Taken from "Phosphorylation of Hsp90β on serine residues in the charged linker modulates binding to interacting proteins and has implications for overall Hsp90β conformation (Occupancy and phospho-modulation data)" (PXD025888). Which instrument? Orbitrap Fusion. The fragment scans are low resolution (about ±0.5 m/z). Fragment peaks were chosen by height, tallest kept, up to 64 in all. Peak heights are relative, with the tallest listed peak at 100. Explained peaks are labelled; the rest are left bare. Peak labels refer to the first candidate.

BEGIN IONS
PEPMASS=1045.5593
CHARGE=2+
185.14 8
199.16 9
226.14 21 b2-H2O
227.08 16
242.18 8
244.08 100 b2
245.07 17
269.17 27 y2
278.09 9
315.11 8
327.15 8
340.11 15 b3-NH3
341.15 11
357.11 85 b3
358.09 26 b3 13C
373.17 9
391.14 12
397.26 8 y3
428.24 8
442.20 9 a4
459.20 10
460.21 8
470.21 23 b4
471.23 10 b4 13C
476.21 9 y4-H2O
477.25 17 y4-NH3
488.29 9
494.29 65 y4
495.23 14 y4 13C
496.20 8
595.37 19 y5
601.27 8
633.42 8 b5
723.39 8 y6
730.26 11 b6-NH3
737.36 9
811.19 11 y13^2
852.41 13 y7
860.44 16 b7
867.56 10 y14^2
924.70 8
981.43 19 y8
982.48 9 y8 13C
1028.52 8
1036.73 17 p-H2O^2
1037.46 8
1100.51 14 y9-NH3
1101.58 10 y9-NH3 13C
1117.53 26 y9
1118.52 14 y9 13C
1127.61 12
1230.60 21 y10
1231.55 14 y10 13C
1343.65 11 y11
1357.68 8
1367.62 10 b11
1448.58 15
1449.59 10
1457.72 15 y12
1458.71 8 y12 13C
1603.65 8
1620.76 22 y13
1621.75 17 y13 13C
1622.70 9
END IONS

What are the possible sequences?
DQLIYNLLK[Label:13C(6)15N(2)]EEQTPQNK[Label:13C(6)15N(2)]
Match probability: 99%
Alternative assignments: none found

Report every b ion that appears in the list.
b2, b3, b4, b5, b7 and b11.